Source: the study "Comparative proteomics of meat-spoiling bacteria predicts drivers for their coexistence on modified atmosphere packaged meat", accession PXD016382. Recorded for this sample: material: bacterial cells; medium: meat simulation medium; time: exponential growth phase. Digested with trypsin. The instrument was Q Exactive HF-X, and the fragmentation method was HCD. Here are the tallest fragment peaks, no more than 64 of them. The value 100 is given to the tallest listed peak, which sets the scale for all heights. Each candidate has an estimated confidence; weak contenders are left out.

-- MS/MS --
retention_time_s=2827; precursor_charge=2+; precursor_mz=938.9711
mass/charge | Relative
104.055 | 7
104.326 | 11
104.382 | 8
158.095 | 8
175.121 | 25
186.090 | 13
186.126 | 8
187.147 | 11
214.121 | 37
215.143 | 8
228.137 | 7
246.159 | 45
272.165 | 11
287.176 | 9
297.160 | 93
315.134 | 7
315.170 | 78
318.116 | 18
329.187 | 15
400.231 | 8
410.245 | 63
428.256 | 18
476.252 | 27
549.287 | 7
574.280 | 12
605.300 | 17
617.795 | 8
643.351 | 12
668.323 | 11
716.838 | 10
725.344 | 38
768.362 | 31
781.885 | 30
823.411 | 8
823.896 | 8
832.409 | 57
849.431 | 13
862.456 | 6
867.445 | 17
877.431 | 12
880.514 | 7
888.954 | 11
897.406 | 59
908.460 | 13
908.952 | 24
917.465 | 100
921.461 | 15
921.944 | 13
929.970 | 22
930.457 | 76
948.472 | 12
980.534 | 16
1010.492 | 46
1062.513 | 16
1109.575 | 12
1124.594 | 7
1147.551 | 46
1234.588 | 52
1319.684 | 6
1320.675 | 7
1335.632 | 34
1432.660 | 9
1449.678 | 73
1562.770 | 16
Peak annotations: 175.121 = y1 +R; 246.159 = y2 +A; 476.252 = y4 +TE; 605.300 = y5 +E; 768.362 = y6 +Y; 897.406 = y7 +E; 1010.492 = y8 +I; 1147.551 = y9 +H; 574.280 = y9^2; 1234.588 = y10 +S; 617.795 = y10^2; 1335.632 = y11 +T; 668.323 = y11^2; 1449.678 = y12 +N; 725.344 = y12^2; 1562.770 = y13 +I; 781.885 = y13^2; 832.409 = y14^2 +T; 888.954 = y15^2 +I; 214.121 = b2 +(+43.01)-GI; 315.170 = b3 +T; 428.256 = b4 +I; 643.351 = b6 +NT; 867.445 = b8 +SH; 980.534 = b9 +I; 1109.575 = b10 +E; 158.095 = y1-NH3; 1432.660 = y12-NH3; 823.411 = y14-H2O^2; 823.896 = y14-NH3^2; 297.160 = b3-H2O; 410.245 = b4-H2O; 849.431 = b8-H2O; 186.126 = a2; 287.176 = a3; 929.970 = precursor-H2O^2; 930.457 = precursor-NH3^2; 187.147 = int. IT-CO; 215.143 = int. IT; 228.137 = int. IN; 329.187 = int. TIN
Suggested sequence: (+43.01)-GITINTSHIEYETEAR 0.90
PTMs: carbamylation on the N-terminus
Molecular formula: C79H125N23O30
Calculated monoisotopic mass: 1875.8963 Da
Mass error: +16.7 ppm
Intensity explained: 78%
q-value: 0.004
Observed mass: 1875.928 Da